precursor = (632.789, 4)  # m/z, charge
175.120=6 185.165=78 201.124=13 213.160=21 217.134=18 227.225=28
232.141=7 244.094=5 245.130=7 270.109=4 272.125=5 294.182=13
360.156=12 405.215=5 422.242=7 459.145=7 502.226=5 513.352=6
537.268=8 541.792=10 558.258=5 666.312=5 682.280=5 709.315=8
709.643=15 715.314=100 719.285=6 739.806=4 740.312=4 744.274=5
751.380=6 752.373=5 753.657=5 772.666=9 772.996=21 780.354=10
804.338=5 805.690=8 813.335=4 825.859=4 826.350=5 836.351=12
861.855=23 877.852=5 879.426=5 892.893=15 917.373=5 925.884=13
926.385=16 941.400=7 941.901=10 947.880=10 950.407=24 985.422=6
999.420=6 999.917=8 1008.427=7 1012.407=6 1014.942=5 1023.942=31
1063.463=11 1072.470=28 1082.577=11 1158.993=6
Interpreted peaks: y2 +FK at 294.182; y3 +Q at 422.242; y4 +D at 537.268; y5 +E at 666.312; y6 +N at 780.354; y7 +V at 879.426; y14^2 at 836.351; y15^2 +L at 892.893; y16^2 +D at 950.407; y17^2 +F at 1023.942; y18^2 +P at 1072.470; b2 +IV at 213.160; y3-NH3 at 405.215; y16-H2O^2 at 941.400; y16-NH3^2 at 941.901; y17-H2O^2 at 1014.942; y18-H2O^2 at 1063.463; a2 at 185.165; int. GDP at 270.109; int. VGD at 272.125; int. DPF at 360.156
Peptide: IVGDPFDLNTEQGPQVNEDQFK with a calcium ion in place of two protons (+37.947 Da); the site is not settled, 90%
Protein match: aldehyde dehydrogenase (NAD(+)) (aldh2.2, Q6TH48) | Position in protein: 346-367 | Species: Danio rerio | Measured neutral mass: 2527.127 Da

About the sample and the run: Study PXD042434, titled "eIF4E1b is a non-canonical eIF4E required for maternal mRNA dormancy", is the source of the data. Sample: Danio rerio. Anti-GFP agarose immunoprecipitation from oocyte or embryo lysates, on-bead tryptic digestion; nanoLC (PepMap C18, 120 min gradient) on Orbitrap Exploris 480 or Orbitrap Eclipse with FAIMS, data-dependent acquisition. Peptides were generated by digestion with trypsin. Fragmented by HCD.